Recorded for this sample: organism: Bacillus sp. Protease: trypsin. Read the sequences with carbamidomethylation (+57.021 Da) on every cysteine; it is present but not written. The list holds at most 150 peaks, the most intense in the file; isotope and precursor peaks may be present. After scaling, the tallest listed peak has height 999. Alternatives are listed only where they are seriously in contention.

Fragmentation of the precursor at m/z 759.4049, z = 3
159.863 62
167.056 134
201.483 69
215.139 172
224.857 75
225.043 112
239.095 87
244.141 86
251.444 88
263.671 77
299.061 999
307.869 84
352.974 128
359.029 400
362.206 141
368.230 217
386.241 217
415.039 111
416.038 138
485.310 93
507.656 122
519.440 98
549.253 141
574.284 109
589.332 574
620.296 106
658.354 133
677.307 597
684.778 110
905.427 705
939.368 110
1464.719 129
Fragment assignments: y5 (549.253) | y6 (620.296) | y7 (677.307) | y9 (905.427) | b4 (386.241) | b5 (485.310) | b4-H2O (368.230)
Top hit: ASKVVVTKENTTIVEGAGETDK, probability 90%
Formula: C96H166N26O37
Calculated monoisotopic mass: 2275.1907 Da
Precursor mass error: +0.9 ppm
Bond coverage: 6 of 21
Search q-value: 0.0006
Neutral mass: 2275.193 Da
Residues whose order the peaks leave open: A1-V4, V6-I13, V14-E15, G18-K22